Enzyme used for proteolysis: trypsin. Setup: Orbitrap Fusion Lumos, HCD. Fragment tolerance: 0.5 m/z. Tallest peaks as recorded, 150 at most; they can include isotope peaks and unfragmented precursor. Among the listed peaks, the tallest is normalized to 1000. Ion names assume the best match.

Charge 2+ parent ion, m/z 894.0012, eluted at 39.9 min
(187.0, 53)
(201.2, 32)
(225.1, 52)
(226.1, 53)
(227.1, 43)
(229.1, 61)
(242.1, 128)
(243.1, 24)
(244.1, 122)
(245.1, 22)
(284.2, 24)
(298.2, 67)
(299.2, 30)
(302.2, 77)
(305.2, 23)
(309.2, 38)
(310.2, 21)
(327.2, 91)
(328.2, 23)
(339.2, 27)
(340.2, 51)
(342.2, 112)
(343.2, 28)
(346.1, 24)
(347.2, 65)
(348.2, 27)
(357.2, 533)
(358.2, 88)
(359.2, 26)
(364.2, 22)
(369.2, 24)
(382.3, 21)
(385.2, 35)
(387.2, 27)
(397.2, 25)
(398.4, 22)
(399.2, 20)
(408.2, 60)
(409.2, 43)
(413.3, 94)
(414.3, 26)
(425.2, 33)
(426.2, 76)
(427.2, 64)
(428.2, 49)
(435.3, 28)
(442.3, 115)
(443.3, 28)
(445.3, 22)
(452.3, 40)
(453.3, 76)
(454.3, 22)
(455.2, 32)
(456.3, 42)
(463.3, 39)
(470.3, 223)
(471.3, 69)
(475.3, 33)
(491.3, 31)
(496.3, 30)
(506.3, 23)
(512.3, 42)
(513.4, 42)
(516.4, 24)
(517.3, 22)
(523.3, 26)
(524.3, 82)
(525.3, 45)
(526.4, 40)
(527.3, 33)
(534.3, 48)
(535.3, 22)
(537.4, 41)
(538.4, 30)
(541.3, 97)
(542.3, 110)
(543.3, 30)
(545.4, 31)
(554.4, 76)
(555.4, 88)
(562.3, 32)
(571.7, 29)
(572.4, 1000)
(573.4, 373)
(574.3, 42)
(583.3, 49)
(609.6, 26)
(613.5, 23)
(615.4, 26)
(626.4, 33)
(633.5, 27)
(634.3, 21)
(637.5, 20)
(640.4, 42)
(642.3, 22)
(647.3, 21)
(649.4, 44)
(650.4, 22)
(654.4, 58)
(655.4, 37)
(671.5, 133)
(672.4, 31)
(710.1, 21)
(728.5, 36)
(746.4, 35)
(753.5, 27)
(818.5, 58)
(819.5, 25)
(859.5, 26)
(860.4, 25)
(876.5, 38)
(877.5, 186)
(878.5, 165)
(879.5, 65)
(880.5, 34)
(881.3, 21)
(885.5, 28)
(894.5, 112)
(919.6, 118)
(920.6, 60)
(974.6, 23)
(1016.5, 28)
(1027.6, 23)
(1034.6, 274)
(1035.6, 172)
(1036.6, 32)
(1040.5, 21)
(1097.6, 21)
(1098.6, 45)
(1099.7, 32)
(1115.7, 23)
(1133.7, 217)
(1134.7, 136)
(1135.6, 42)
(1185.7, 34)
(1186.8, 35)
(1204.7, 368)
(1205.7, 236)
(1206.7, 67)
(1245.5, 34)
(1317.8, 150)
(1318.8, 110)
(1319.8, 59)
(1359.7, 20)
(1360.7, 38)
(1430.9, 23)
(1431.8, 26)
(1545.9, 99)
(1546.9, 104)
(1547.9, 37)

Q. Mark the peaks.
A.
- y3, 347.2
- y4, 475.3
- y5, 572.4
- y6, 671.5
- y7, 818.5
- y8, 919.6
- y9, 1034.6
- y10, 1133.7
- y11, 1204.7
- y12, 1317.8
- y13, 1430.9
- y14, 1545.9
- b2, 242.1
- b3, 357.2
- b4, 470.3
- b5, 583.3
- b7, 753.5
- y5-H2O, 554.4
- y10-H2O, 1115.7
- y11-H2O, 1186.8
- b2-NH3, 225.1
- b3-H2O, 339.2
- b3-NH3, 340.2
- b4-H2O, 452.3
- b4-NH3, 453.3
- b6-NH3, 637.5
- a4, 442.3
- a6, 626.4
- a5 or y5-NH3, 555.4
- b3 13C, 358.2
- b4-NH3 13C, 454.3
- b4 13C, 471.3
- y5 13C, 573.4
- y6 13C, 672.4
- y7 13C, 819.5
- y8 13C, 920.6
- y9 13C, 1035.6
- y10 13C, 1134.7
- y11 13C, 1205.7
- y12 13C, 1318.8
- y13 13C, 1431.8
- y14 13C, 1546.9

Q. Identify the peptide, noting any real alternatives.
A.
- IQDLLAVDTFVPQTVK (prob. 99%)